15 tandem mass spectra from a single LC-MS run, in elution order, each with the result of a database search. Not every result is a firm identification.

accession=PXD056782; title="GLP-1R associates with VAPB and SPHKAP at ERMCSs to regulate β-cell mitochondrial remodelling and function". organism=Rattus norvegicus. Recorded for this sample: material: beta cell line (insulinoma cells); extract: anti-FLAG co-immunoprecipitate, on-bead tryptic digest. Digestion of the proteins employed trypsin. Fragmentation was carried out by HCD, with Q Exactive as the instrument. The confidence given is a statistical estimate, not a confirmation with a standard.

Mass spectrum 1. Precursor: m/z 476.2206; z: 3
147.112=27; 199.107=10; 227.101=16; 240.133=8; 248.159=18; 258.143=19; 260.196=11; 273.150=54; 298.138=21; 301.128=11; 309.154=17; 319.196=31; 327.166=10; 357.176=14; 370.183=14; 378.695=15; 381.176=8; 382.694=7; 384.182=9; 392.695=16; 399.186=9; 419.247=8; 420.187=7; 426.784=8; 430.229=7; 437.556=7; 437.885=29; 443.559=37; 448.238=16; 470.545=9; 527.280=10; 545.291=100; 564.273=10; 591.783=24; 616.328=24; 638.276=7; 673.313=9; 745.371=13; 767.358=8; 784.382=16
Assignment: KES(+79.97)KEEAPEATK
Estimated confidence: firm
Bonds covered: 8 of 11
Source protein: Microtubule-associated protein 1B (Map1b, P15205)
Position in protein: 559-570
Neutral mass: 1425.640 Da
Residues whose order the peaks leave open: K1-E2, S3-E5
Annotation:
y1 147.112
internal-PE-CO 199.107
internal-PE 227.101
b2-H2O 240.133
y2 248.159
b2 258.143
y5++ 273.150
internal-EAP 298.138
y3 319.196
b3-H3PO4 327.166
b6-H3PO4++ 357.176
b7-H3PO4++ 392.695
internal-PEAT 399.186
y4-H2O 430.229
precursor-H3PO4+++ 443.559
y4 448.238
precursor-NH3+++ 470.545
y5-H2O 527.280
y5 545.291
b11-H3PO4++ 591.783
y6 616.328
y7 745.371
b7-H3PO4 784.382

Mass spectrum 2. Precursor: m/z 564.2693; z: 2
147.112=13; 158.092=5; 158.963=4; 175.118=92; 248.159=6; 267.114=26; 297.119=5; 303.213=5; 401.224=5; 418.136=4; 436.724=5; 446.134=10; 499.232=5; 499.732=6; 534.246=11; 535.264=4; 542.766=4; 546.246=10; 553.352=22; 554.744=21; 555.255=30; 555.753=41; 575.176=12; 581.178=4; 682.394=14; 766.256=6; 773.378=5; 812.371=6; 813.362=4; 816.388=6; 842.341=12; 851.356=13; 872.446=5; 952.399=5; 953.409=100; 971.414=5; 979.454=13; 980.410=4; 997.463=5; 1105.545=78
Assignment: MYEEHLKR and a sodium ion in place of a proton (+21.982 Da), position not fixed by the fragments
Estimated confidence: good
Neutral mass: 1126.524 Da
Annotation:
y1-NH3 158.092
y1 175.118
a2 267.114
y2 303.213
a3 418.136
b3 446.134
y4 553.352
precursor-H2O++ 555.255
precursor-NH3++ 555.753
b4 575.176
y5 682.394
y6-NH3 816.388
b7 953.409
y7-NH3 979.454

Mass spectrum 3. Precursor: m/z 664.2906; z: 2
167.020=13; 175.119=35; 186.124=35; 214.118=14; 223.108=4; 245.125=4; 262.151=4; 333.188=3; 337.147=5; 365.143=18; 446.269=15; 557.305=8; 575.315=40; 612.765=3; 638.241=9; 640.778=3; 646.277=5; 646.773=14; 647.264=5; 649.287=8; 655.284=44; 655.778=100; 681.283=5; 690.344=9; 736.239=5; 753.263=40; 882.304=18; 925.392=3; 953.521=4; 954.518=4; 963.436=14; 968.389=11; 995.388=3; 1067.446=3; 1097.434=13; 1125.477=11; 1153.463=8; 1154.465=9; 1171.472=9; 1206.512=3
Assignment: NVESGEDELASR plus a sodium ion in place of a proton (+21.982 Da), site not determined
Estimated confidence: good
Source protein: Serine/threonine-protein phosphatase PGAM5, mitochondrial (Pgam5, G3V9N1)
Position in protein: 87-98
Neutral mass: 1326.567 Da
Annotation:
y1 175.119
a2 186.124
b2 214.118
y2-NH3 245.125
y2 262.151
y3 333.188
a3 337.147
b3 365.143
y4 446.269
y5-H2O 557.305
y5 575.315
b6 638.241
precursor-H2O++ 655.284
precursor-NH3++ 655.778
y6 690.344
b7-NH3 736.239
b7 753.263
b8 882.304
y9 963.436
b9 995.388
y10-NH3 1097.434
b11 1153.463
b11 isotope 1154.465

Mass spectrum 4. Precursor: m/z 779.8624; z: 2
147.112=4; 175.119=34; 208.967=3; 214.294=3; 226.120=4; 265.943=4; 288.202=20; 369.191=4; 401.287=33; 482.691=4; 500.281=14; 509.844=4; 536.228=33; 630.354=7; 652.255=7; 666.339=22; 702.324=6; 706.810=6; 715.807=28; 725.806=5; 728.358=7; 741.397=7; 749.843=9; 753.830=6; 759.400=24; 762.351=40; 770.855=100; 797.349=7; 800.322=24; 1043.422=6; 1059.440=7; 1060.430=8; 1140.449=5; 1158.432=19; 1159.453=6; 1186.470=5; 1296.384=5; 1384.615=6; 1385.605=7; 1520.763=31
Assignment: KKQDFDENDILR, carrying a calcium ion in place of two protons (+37.947 Da) at an undetermined site
Estimated confidence: good
Neutral mass: 1557.710 Da
Annotation:
y1 175.119
y2 288.202
y3 401.287
b4 500.281
y5 630.354
y11-H2O++ 706.810
y11++ 715.807
y6-H2O 741.397
y6 759.400
precursor-H2O++ 770.855
b6 800.322
b8 1043.422
y8 1059.440
b9 1158.432
b11 1384.615

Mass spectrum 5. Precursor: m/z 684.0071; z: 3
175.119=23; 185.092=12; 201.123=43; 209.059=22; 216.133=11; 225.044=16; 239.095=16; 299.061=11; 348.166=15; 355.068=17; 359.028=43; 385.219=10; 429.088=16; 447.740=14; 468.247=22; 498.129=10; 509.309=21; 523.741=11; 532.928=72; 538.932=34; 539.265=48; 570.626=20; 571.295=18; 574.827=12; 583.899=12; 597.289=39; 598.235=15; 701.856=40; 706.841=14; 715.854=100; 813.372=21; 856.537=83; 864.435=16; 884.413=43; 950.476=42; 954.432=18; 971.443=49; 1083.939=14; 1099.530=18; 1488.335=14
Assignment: VERPDSEASKPPHPSLLSC picked at isotope +1
Estimated confidence: firm
Bonds covered: 8 of 18
Source protein: ATPase family AAA domain-containing protein 3A (Atad3a, Q3KRE0)
Position in protein: 573-591
Neutral mass: 2048.999 Da (M+1 peak)
Residues whose order the peaks leave open: V1-R3, P4-E7, P11-H13, P14-L16, S18-C19
Annotation:
internal-PS 185.092
a2 201.123
y2 209.059
internal-SK 216.133
b3 385.219
b13-H2O++ 706.841
b13++ 715.854
b7 813.372
b16++ 864.435
b8 884.413
y9 950.476
b9 971.443
b10 1099.530

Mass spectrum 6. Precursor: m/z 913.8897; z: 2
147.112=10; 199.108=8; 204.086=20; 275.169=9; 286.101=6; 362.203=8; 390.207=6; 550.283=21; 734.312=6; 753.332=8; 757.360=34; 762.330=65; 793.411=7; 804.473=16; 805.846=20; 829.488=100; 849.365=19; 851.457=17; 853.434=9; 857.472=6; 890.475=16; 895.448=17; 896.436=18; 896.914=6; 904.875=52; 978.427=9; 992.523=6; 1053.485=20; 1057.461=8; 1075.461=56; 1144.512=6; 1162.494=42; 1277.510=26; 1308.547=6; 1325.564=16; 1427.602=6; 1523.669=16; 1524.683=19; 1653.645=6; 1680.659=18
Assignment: ESSPTYSPGFSDSTSGAK + a sodium ion in place of a proton (+21.982 Da) (site open)
Estimated confidence: good
Source protein: Microtubule-associated protein 1B (Map1b, P15205)
Position in protein: 1784-1801
Neutral mass: 1825.765 Da
Annotation:
y1 147.112
internal-PT 199.108
y3 275.169
b3-H2O 286.101
y4 362.203
y6 550.283
b7-H2O 734.312
y15-H2O++ 753.332
y15++ 762.330
y16++ 805.846
b8 849.365
precursor-H2O++ 904.875
y10 978.427
y11-H2O 1057.461
y11 1075.461
y12 1162.494
b12 1277.510
y13-NH3 1308.547
y13 1325.564
y15 1523.669
y15 isotope 1524.683
b17 1680.659

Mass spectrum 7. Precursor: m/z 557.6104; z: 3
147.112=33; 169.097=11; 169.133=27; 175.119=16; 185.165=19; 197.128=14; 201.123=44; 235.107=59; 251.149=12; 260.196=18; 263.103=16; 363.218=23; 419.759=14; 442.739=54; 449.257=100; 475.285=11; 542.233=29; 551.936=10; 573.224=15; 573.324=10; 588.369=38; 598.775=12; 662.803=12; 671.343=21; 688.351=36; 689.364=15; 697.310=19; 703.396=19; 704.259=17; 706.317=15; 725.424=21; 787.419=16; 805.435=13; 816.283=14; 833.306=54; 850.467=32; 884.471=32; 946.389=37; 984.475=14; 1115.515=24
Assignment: (+43.01)-ERDEMEIHLQSLK
Estimated confidence: speculative
Neutral mass: 1669.809 Da
Annotation:
y1 147.112
y2 260.196
y6++ 363.218
y7++ 419.759
y4 475.285
b8++ 542.233
precursor-NH3+++ 551.936
b4 573.224
y5 588.369
b9++ 598.775
b10++ 662.803
b11-H2O++ 697.310
b5 704.259
b11++ 706.317
y6 725.424
b6-NH3 816.283
b6 833.306
b7 946.389

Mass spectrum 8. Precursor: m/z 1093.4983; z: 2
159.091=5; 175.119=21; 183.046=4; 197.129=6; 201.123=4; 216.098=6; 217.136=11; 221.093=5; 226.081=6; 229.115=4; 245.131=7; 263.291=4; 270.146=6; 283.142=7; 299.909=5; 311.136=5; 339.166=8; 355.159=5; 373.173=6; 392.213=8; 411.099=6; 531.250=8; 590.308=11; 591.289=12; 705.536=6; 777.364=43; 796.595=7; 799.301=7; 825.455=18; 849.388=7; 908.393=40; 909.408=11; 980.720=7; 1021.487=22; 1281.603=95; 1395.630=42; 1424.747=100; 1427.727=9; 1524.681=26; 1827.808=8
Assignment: MLNSNTENPYLMWNNSTR picked at isotope +1
Estimated confidence: good
Bonds covered: 9 of 17
Source protein: DnaJ heat shock protein family (Hsp40) member C13 (Dnajc13, A0A8I6AFJ7)
Position in protein: 1640-1657
Neutral mass: 2184.982 Da (M+1 peak)
Residues whose order the peaks leave open: M1-L2, N3-T6, P9-Y10, N14-T17
Annotation:
imm(W) 159.091
y1 175.119
internal-NT 216.098
a2 217.136
b2 245.131
y5 591.289
y6 777.364
y7 908.393
y8 1021.487
y10 1281.603
y11 1395.630
y12 1524.681

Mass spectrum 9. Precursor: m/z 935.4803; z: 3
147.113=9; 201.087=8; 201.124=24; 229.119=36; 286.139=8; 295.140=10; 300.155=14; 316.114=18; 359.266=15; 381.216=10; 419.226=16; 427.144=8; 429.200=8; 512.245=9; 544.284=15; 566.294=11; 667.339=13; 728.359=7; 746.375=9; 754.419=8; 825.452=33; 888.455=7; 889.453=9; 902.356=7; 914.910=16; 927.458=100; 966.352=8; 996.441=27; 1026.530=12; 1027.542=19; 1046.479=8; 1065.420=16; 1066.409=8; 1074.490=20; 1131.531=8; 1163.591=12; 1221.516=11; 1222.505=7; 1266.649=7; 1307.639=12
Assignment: TTPPSVYPLAPGSAAQTN(+0.98)SMVTLGCLVK
Estimated confidence: tentative
Neutral mass: 2803.419 Da
Annotation:
y1 147.113
b3 300.155
y3 359.266
b7-H2O 728.359
b7 746.375
y18++ 889.453
b10 1027.542
y12 1266.649

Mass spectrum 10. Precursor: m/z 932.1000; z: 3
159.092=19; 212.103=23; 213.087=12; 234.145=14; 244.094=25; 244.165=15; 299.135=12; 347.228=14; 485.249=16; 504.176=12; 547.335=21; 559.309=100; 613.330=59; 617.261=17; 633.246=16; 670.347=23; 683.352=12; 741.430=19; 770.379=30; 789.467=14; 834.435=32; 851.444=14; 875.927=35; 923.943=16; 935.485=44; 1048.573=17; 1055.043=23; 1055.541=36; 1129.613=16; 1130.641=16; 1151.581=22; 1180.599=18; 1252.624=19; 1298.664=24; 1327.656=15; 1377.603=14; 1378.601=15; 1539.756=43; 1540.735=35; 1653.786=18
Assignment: AGDMELKPFSGEDYTCITFQPDLSK picked at isotope +2
Estimated confidence: firm
Bonds covered: 12 of 24
Source protein: DNA topoisomerase 2-alpha (Top2a, P41516)
Position in protein: 199-223
Neutral mass: 2793.278 Da (M+2 peak)
Residues whose order the peaks leave open: A1-D3, M4-E5, K7-D13, F19-Q20, P21-D22, S24-K25
Annotation:
y2 234.145
b3 244.094
y3 347.228
b5 504.176
y5 559.309
b6 617.261
y6-NH3 670.347
y7 834.435
y8 935.485
y9 1048.573
y10 1151.581
y11 1252.624
b13 1377.603
b13 isotope 1378.601

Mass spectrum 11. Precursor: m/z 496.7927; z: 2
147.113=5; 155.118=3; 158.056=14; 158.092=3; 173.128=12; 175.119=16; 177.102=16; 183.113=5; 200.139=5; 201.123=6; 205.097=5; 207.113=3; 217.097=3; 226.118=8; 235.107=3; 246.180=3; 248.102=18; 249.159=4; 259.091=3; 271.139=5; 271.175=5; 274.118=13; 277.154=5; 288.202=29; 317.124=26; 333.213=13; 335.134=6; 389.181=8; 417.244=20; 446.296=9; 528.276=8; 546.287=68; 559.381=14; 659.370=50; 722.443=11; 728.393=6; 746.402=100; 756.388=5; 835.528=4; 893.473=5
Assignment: (+43.01)-NLYIISVK
Estimated confidence: tentative
Neutral mass: 991.571 Da
Annotation:
y1 147.113
b1 158.056
y2 246.180
b2 271.139
y3 333.213
y4 446.296
y5 559.381
y6 722.443
y7 835.528

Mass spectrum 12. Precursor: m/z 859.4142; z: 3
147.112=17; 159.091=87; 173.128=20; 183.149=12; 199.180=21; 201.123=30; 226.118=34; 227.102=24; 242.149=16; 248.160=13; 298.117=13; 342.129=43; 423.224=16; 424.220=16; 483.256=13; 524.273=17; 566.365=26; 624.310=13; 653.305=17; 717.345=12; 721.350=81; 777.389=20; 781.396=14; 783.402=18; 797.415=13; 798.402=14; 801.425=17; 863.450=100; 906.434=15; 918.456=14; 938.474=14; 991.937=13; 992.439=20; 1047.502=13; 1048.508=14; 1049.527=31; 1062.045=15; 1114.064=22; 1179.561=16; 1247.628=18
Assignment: LQAQVQELEENDEWPLETFEK picked at isotope +1
Estimated confidence: good
Bonds covered: 8 of 20
Source protein: Telomerase protein component 1 (Tep1, O08653)
Position in protein: 760-780
Neutral mass: 2575.221 Da (M+1 peak)
Residues whose order the peaks leave open: L1-Q2, A3-E7, L8-E13, P15-L16, F19-E20
Annotation:
y1 147.112
imm(W) 159.091
b2 242.149
y3 423.224
b4-NH3 424.220
y4 524.273
y5 653.305
internal-PLETFE 717.345
b7 797.415
y7 863.450
y8 1049.527

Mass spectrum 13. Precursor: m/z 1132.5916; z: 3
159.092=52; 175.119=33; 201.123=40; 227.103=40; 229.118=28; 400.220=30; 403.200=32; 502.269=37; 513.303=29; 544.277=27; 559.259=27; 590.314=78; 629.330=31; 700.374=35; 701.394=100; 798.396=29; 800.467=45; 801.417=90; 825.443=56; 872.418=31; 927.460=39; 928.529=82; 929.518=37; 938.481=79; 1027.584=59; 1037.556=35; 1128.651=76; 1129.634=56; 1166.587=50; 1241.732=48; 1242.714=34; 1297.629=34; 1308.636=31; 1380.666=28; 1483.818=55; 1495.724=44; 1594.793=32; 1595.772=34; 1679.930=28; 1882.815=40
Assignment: VLSGGVPTDVLMGSASEDPVGGGALTVQVGEVAAVR picked at isotope +1
Estimated confidence: good
Bonds covered: 10 of 35
Source protein: Senataxin (Setx, A0A8I5ZYQ6)
Position in protein: 1431-1466
Neutral mass: 3394.753 Da (M+1 peak)
Residues whose order the peaks leave open: V1-V6, P7-D18, P19-V20, G21-A24, G30-V35
Annotation:
y1 175.119
b6 513.303
y7 701.394
y8 800.467
y9 928.529
y10 1027.584
y11 1128.651
y12 1241.732
y16 1483.818
y18 1679.930

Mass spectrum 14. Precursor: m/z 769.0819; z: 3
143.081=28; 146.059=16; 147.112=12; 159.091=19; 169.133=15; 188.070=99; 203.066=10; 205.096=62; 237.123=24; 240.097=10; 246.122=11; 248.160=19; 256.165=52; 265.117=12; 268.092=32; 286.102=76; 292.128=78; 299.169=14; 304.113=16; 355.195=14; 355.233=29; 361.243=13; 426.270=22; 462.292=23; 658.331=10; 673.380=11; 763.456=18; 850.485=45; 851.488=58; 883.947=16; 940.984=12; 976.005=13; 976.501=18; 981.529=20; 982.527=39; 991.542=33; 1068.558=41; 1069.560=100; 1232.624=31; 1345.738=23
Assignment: (+43.01)-VLVALYEEPEKPTSALDFLK
Estimated confidence: speculative
Neutral mass: 2304.224 Da
Annotation:
b1 143.081
y1 147.112
b2 256.165
internal-PEK 355.195
b3 355.233
b4 426.270
y15++ 883.947
b17-H2O++ 940.984
y17++ 976.005
y17++ isotope 976.501
y9 991.542
y12 1345.738

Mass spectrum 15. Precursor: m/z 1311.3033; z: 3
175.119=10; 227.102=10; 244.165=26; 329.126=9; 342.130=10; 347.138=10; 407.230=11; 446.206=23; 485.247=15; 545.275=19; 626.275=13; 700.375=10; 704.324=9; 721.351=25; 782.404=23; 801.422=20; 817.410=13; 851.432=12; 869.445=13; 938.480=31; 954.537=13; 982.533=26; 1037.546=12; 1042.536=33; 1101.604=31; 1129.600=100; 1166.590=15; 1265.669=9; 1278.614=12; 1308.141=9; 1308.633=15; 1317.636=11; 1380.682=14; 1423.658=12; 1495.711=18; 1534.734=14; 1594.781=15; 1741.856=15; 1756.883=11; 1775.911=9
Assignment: (+43.01)-VTCVVVDISKDDPEVQFSWFVDDVEVHTAQTQPR
Estimated confidence: speculative
Neutral mass: 3930.888 Da
Annotation:
y1 175.119
b3-H2O 329.126
internal-DPE 342.130
b3 347.138
b4 446.206
b5 545.275
y6 700.375
y7 801.422
y8 938.480
y9 1037.546
y10 1166.590
y11 1265.669
y22++ 1308.141
y22++ isotope 1308.633
b12 1317.636
y12 1380.682
y13 1495.711
y14 1594.781
y15 1741.856